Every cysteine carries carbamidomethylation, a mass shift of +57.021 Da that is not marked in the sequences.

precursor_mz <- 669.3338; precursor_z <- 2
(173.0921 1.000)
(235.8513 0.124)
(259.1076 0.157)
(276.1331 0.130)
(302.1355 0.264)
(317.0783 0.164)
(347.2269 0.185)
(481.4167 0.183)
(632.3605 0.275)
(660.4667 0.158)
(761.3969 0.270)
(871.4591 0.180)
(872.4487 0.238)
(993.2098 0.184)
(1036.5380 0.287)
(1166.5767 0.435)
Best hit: TAEFQEGVESLK
Estimated confidence: probable
Runners-up: none close
PTMs: none
Calculated monoisotopic mass: 1336.6511 Da
Backbone bonds with an ion: 5 of 11
Source protein: S1 motif domain-containing protein (PA5201, Q9HTY8)
Protein's organism: Pseudomonas aeruginosa
Ions assigned: 347.2269 (y3), 632.3605 (y6), 761.3969 (y7), 1036.5380 (y9), 173.0921 (b2), 302.1355 (b3), 871.4591 (y8-H2O), 872.4487 (y8-NH3), 276.1331 (int(FQ))

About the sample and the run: Organism(s): Pseudomonas aeruginosa PAO1. Sample details: material: cells; medium: M9 minimal medium; time: 16 h (mid-log phase). Protein digestion was performed with trypsin. Acquisition instrument: Q Exactive.